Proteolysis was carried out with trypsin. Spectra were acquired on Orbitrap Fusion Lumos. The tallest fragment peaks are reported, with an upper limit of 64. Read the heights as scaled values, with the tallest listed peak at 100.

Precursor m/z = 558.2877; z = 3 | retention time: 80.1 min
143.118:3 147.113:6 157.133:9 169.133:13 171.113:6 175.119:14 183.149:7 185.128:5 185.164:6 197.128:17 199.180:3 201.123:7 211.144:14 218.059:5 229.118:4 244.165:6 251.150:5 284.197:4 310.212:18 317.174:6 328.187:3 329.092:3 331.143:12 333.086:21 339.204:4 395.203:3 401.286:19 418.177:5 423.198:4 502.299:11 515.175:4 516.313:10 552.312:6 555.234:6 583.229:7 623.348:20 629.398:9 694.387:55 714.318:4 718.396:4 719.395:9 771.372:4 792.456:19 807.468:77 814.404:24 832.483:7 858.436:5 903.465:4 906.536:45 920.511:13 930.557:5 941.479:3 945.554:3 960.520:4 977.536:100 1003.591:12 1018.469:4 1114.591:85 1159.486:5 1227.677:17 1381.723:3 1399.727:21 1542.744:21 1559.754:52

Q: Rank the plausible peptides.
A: IC[Carbamidomethyl]GDIHGQYLDLLR
Probability: 0.99

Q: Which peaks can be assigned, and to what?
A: 977.536 (y8); 1114.591 (y9); 1559.754 (y13); 1399.727 (y12); 333.086 (int. C[Carbamidomethyl]GD); 1542.744 (y13-NH3); 792.456 (y6); 401.286 (y3); 1227.677 (y10); 175.119 (y1); 920.511 (y7); 331.143 (b3); 516.313 (y4); 629.398 (y5); 201.123 (int. DI-CO); 251.150 (int. IH); 218.059 (int. C[Carbamidomethyl]G); 960.520 (y8-NH3); 229.118 (int. DI); 771.372 (y13-H2O 2+); 423.198 (int. GDIH); 1381.723 (y12-H2O)
Probably co-isolated: LPVIAATIYR (2+, m/z 558.84): 211.144 (b2); 310.212 (b3); 552.312 (y4); 623.348 (y5); 694.387 (y6); 807.468 (y7); 906.536 (y8); 1003.591 (y9)